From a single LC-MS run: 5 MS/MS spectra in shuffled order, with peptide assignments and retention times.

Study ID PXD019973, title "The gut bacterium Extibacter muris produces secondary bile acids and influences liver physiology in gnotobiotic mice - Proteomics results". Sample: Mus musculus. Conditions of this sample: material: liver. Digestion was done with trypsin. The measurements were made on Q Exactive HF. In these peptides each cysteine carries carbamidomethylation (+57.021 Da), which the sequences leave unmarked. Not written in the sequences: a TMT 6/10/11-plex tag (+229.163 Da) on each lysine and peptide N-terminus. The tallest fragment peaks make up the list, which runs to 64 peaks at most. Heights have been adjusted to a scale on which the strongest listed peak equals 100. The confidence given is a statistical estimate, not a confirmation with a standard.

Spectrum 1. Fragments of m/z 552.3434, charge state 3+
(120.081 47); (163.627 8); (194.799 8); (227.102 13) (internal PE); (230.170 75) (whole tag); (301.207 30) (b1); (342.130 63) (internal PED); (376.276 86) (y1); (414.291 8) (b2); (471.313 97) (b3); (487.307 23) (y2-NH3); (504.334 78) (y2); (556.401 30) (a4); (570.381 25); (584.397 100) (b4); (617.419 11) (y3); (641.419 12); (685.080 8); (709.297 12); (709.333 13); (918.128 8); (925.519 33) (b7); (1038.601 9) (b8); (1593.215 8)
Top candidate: AIGLPEDLIQK
Assignment confidence: 0.99
Recorded at 87.0 min

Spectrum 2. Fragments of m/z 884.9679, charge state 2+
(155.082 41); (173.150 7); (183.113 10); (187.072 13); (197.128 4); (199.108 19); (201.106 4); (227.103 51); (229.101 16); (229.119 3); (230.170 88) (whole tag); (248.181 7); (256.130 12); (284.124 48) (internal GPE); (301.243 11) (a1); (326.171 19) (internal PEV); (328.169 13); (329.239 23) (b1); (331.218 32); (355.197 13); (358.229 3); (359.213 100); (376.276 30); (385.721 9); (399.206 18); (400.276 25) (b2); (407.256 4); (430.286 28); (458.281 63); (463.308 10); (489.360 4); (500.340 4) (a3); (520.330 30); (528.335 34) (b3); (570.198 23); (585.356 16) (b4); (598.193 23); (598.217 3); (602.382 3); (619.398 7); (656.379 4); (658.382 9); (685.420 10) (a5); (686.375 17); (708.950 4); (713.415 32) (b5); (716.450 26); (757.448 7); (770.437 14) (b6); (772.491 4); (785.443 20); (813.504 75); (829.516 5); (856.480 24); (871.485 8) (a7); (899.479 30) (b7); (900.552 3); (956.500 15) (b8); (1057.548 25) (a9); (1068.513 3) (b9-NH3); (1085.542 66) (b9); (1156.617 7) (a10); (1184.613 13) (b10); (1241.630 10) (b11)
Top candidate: VAQGQGEGEVGPEVAL
Assignment confidence: 0.99
Recorded at 77.4 min

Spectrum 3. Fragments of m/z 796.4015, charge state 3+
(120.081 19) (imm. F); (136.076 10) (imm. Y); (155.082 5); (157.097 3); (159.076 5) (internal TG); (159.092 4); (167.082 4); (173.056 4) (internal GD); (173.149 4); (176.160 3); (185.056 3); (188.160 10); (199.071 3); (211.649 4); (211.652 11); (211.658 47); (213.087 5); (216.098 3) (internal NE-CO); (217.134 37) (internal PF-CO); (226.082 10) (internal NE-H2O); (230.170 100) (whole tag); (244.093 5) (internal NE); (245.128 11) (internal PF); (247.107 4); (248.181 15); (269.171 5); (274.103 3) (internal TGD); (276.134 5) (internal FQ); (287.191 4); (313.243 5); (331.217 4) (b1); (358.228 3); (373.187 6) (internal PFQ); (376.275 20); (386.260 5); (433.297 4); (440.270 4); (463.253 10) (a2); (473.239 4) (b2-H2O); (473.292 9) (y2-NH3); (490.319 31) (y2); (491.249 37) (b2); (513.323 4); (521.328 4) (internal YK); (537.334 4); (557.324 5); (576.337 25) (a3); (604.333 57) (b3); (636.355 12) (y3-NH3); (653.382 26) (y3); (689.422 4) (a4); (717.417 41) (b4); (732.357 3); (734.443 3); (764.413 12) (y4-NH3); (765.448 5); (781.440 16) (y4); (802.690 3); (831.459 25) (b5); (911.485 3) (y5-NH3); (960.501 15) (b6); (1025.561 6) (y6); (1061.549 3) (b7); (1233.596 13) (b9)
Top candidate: TCLLNETGDEPFQYKN
Assignment confidence: 0.99
Recorded at 79.6 min

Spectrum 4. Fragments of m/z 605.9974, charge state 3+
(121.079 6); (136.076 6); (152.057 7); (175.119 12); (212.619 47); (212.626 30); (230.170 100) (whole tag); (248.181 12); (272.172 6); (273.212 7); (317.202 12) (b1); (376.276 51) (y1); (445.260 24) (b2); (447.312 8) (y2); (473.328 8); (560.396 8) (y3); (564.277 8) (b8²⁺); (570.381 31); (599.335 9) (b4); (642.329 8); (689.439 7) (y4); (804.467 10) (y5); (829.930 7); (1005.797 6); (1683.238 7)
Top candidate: SQPGPCRDEIAK
Assignment confidence: 0.99
Recorded at 37.6 min

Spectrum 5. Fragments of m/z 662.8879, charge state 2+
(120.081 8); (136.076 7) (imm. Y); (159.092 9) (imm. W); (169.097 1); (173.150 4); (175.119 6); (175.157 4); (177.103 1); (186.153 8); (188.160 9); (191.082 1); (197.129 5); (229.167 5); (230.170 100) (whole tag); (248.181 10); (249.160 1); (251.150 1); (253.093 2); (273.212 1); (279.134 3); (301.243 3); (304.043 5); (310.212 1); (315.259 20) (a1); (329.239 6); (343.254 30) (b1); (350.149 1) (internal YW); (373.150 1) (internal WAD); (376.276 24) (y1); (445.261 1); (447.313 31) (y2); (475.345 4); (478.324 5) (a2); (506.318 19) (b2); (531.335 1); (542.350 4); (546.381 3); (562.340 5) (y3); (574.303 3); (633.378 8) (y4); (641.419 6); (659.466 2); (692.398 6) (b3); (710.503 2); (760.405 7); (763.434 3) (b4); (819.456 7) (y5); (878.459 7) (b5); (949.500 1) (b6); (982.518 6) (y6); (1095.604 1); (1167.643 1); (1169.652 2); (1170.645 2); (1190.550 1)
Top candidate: LYWADAK
Assignment confidence: 0.99
Recorded at 72.8 min